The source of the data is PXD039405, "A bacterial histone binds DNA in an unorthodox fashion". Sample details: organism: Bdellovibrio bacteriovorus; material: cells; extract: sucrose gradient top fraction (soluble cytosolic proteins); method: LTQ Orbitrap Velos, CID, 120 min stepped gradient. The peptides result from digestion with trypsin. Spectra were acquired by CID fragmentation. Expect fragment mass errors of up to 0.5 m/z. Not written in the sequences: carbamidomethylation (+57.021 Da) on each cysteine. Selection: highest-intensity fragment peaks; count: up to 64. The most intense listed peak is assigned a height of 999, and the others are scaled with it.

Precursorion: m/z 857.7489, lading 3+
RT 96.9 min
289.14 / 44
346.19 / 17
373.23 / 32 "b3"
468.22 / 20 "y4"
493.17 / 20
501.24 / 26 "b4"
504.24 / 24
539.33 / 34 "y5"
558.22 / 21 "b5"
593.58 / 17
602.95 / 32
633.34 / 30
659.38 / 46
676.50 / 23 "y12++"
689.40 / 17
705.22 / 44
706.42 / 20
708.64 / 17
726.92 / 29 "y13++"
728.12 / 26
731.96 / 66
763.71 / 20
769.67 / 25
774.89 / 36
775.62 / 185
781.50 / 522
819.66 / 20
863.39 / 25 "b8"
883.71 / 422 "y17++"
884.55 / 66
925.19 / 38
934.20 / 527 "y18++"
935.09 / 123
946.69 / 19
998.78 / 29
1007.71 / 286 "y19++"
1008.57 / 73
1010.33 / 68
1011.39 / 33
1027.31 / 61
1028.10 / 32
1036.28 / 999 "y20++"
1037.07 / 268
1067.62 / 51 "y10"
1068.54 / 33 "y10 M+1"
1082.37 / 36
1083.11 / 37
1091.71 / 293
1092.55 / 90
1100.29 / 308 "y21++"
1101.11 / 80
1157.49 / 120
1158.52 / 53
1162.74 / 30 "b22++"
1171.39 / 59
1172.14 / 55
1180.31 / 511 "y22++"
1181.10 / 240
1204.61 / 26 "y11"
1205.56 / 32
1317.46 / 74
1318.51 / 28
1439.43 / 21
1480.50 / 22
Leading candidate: VICQGFTGAQGTFHSEQALAYGTK - 70% or VICQGFTGAQGTFHSEQAIAYGTK - 30%
The I/L forms fit the peaks equally well.
Precursor neutral mass: 2570.225 Da